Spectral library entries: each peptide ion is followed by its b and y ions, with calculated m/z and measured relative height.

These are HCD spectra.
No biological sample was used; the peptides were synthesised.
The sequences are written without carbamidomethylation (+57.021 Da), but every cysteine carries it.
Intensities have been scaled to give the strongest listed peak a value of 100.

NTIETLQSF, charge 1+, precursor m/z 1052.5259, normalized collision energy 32
166.086 21 y1
216.098 100 b2
253.118 7 y2
329.182 73 b3
381.177 16 y3
458.225 43 b4
559.272 36 b5
672.356 6 b6

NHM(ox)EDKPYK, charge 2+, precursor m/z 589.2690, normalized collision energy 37
147.113 48 y1
252.109 100 b2
310.176 38 y2
399.145 4 b3
407.229 85 y3
532.247 13 y8^2+
535.324 31 y4
643.214 8 b5
650.351 10 y5
771.309 2 b6
779.393 15 y6
926.429 15 y7

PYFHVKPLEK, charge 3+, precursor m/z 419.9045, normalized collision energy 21
147.113 24 y1
243.650 7 y4^2+
261.123 10 b2
273.129 7 b4^2+
276.155 2 y2
307.697 2 y5^2+
357.231 9 y6^2+
386.711 26 b6^2+
425.761 12 y7^2+
486.292 45 y4
491.779 3 b8^2+
499.295 53 y8^2+
545.251 15 b4
556.300 39 b9^2+
580.827 100 y9^2+
614.387 14 y5
644.319 13 b5
713.456 7 y6
772.414 2 b6

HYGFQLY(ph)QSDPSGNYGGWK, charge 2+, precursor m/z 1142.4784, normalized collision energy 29
147.113 3 y1
301.130 44 b2
333.192 3 y2
358.151 4 b3
390.214 7 y3
447.235 19 y4
505.219 11 b4
610.298 10 y5
633.278 14 b5
746.362 17 b6
781.363 4 y7
965.448 100 y9
989.392 11 b7
1080.474 8 y10
1117.450 9 b8
1167.506 9 y11
1204.482 3 b9
1295.565 7 y12
1319.509 64 b10
1538.595 8 y13
1651.679 6 y14
1983.827 10 y17